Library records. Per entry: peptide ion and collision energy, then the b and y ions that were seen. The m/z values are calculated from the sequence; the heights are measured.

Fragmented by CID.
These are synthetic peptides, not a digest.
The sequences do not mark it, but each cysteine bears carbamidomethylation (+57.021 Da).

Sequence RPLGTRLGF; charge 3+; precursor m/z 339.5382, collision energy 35
[166.0863,100][y1] [184.1263,2][b3^2] [223.1077,14][y2] [246.6501,2][y4^2] [254.1611,71][b2]
[263.1608,3][b5^2] [297.1739,5][y5^2] [325.6847,16][y6^2] [336.1918,3][y3] [367.2452,4][b3]
[382.2267,81][y7^2] [397.7534,8][b7^2] [424.2667,7][b4] [426.2641,60][b8^2] [430.7531,1][y8^2]
[492.2929,44][y4] [525.3143,1][b5] [593.3406,1][y5] [650.3621,3][y6]

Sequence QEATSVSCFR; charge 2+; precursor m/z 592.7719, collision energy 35
[175.1190,1][y1] [258.1085,6][b2] [322.1874,8][y2] [329.1456,5][b3] [428.7027,4][y7^2]
[430.1932,3][b4] [464.2213,13][y8^2] [482.2180,27][y3] [517.2253,2][b5] [528.7426,1][y9^2]
[569.2501,100][y4] [616.2937,3][b6] [668.3185,26][y5] [703.3257,1][b7] [755.3505,43][y6]
[856.3982,12][y7] [863.3564,1][b8] [927.4353,16][y8] [1010.4247,1][b9] [1056.4779,4][y9]

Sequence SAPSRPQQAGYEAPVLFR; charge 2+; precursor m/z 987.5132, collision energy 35
[322.1874,2][y2] [343.1612,1][b4] [435.2714,6][y3] [462.2383,1][b9^2] [499.2623,41][b5]
[526.2822,2][y9^2] [534.3398,2][y4] [572.2807,2][b11^2] [596.3151,3][b6] [631.3926,18][y5]
[636.8020,3][b12^2] [672.3206,5][b13^2] [702.4297,99][y6] [720.8469,5][b14^2] [724.3737,8][b7]
[738.3857,6][y13^2] [770.3812,3][b15^2] [816.4363,9][y14^2] [831.4723,9][y7] [852.4323,8][b8]
[908.4786,24][y16^2] [923.4694,21][b9] [980.4908,5][b10] [994.5356,5][y8] [1051.5571,31][y9]
[1122.5942,26][y10] [1143.5542,11][b11] [1250.6528,13][y11] [1272.5967,100][b12] [1343.6339,45][b13]
[1378.7114,3][y12] [1440.6866,2][b14] [1475.7642,92][y13] [1539.7550,13][b15] [1631.8652,1][y14]
[1652.8391,10][b16] [1718.8973,1][y15] [1799.9075,20][b17] [1815.9501,1][y16]

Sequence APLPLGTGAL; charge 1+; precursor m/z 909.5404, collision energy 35
[260.1605,1][y3] [282.1812,1][b3] [361.2082,1][y4] [379.2340,1][b4] [418.2296,3][y5]
[492.3181,8][b5] [531.3137,1][y6] [549.3395,5][b6] [628.3665,100][y7] [650.3872,5][b7]
[707.4086,5][b8] [741.4505,15][y8] [778.4457,21][b9] [838.5033,4][y9]

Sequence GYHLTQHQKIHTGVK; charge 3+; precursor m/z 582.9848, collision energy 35
[221.0921,4][b2] [236.1212,1][b4^2] [246.1812,3][y2] [271.1583,1][y5^2] [303.2027,5][y3]
[327.7003,1][y6^2] [350.6743,1][b6^2] [358.1510,45][b3] [391.7478,4][y7^2] [404.2504,14][y4]
[419.2037,10][b7^2] [455.7771,9][y8^2] [471.2350,22][b4] [483.2330,30][b8^2] [524.3065,22][y9^2]
[541.3093,25][y5] [547.2805,33][b9^2] [588.3358,2][y10^2] [603.8226,8][b10^2] [638.8597,60][y11^2]
[654.3933,33][y6] [672.3520,17][b11^2] [700.3413,13][b6] [722.8759,6][b12^2] [751.3866,16][b13^2]
[763.9312,78][y13^2] [782.4883,30][y7] [800.9208,100][b14^2] [837.4002,17][b7] [845.4628,1][y14^2]
[910.5469,11][y8] [965.4588,8][b8] [1047.6058,2][y9] [1093.5537,1][b9] [1175.6643,1][y10]
[1206.6378,1][b10] [1276.7120,1][y11]

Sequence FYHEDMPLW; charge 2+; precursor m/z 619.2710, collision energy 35
[205.0972,24][y1] [311.1390,1][b2] [318.1812,6][y2] [415.2340,38][y3] [448.1979,2][b3]
[460.6840,7][b7^2] [464.2051,1][y7^2] [517.2260,15][b8^2] [546.2745,4][y4] [577.2405,1][b4]
[661.3014,1][y5] [692.2675,5][b5] [790.3440,1][y6] [823.3079,52][b6] [920.3607,6][b7]
[927.4029,1][y7] [1033.4448,100][b8] [1090.4662,1][y8]

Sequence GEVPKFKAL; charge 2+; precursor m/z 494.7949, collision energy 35
[187.0713,22][b2] [203.1390,6][y2] [256.1474,1][b5^2] [286.1397,12][b3] [303.7023,2][y5^2]
[331.2340,3][y3] [352.2287,33][y6^2] [383.1925,1][b4] [393.7291,1][b7^2] [401.7629,55][y7^2]
[429.2476,25][b8^2] [466.2842,3][y8^2] [478.3024,6][y4] [511.2875,1][b5] [606.3973,4][y5]
[658.3559,4][b6] [703.4501,100][y6] [786.4509,12][b7] [802.5186,7][y7] [857.4880,2][b8]
[931.5612,1][y8]

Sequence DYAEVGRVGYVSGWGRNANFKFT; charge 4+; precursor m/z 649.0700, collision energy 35
[198.1181,1][y3^2] [267.1339,6][y2] [271.6523,1][y4^2] [279.0975,34][b2] [333.1786,1][y8^3]
[350.1347,17][b3] [352.1858,1][y9^3] [364.1923,2][y6^2] [395.2289,4][y3] [396.1878,8][b7^2]
[414.2122,3][y10^3] [421.2138,1][y7^2] [433.2194,2][y11^3] [445.7220,5][b8^2] [462.2301,11][y12^3]
[474.2327,13][b9^2] [479.1772,23][b4] [499.2643,3][y8^2] [542.2973,13][y4] [549.6073,4][y14^3]
[568.6145,4][y15^3] [578.2457,27][b5] [605.2986,36][b11^2] [620.8147,41][y10^2] [635.2672,10][b6]
[649.3254,1][y11^2] [653.6710,3][y17^3] [656.3402,5][y5] [677.3253,15][b13^2] [684.6609,6][b19^3]
[692.8415,100][y12^2] [727.3774,7][y6] [733.6837,7][b20^3] [742.3757,69][y13^2] [776.3820,3][b21^3]
[791.3682,9][b7] [823.9073,38][y14^2] [825.4048,23][b22^3] [826.7486,9][y22^3] [841.4203,3][y7]
[852.4181,33][y15^2] [890.4366,5][b8] [901.9523,14][y16^2] [933.9478,2][b17^2] [947.4581,11][b9]
[969.4663,2][b18^2] [997.5214,1][y8] [1008.5135,1][y18^2] [1026.4878,2][b19^2] [1054.5428,1][y9]
[1100.0220,1][b20^2] [1110.5215,16][b10] [1122.5691,1][y20^2] [1209.5898,3][b11] [1237.6036,1][b22^2]
[1240.6222,1][y10] [1296.6219,1][b12] [1297.6437,1][y11] [1353.6433,1][b13]

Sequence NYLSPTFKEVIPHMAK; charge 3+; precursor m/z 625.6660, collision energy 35
[218.1499,1][y2] [278.1135,6][b2] [292.1547,1][y5^2] [348.6967,1][y6^2] [349.1904,1][y3]
[391.1976,7][b3] [398.2309,1][y7^2] [478.2296,3][b4] [486.2493,1][y4] [540.7717,3][b9^2]
[575.2824,2][b5] [583.3021,11][y5] [590.3058,4][b10^2] [600.3339,3][y10^2] [646.8479,1][b11^2]
[676.3301,1][b6] [695.3743,1][b12^2] [696.3862,2][y6] [699.3841,8][y12^2] [742.9001,34][y13^2]
[763.9037,1][b13^2] [795.4545,1][y7] [799.4421,100][y14^2] [823.3985,1][b7] [829.4240,1][b14^2]
[864.9425,1][b15^2] [880.9738,2][y15^2] [924.4971,1][y8] [951.4935,1][b8] [1052.5922,1][y9]
[1080.5360,1][b9] [1179.6045,1][b10] [1292.6885,1][b11] [1484.7930,1][y13]

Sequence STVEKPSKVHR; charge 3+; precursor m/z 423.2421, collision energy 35
[156.5926,1][y2^2] [175.1190,9][y1] [189.0870,11][b2] [206.1268,3][y3^2] [270.1743,7][y4^2]
[273.1501,1][b5^2] [288.1554,1][b3] [312.1779,5][y2] [321.6765,1][b6^2] [362.2166,7][y6^2]
[365.1925,1][b7^2] [411.2463,42][y3] [417.1980,33][b4] [426.2641,3][y7^2] [429.2400,1][b8^2]
[478.7742,3][b9^2] [490.7854,27][y8^2] [539.3412,3][y4] [540.3196,100][y9^2] [545.2930,1][b5]
[547.3036,10][b10^2] [590.8435,9][y10^2] [626.3733,1][y5] [642.3457,1][b6] [723.4260,7][y6]
[729.3777,1][b7] [851.5210,1][y7] [857.4727,1][b8] [956.5411,1][b9] [980.5636,1][y8]

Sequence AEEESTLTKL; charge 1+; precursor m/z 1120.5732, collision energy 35
[330.1296,8][b3] [361.2445,7][y3] [459.1722,19][b4] [474.3286,14][y4] [546.2042,8][b5]
[575.3763,24][y5] [647.2519,20][b6] [662.4083,34][y6] [760.3359,41][b7] [791.4509,28][y7]
[861.3836,49][b8] [920.4935,52][y8] [989.4786,100][b9] [1049.5361,2][y9]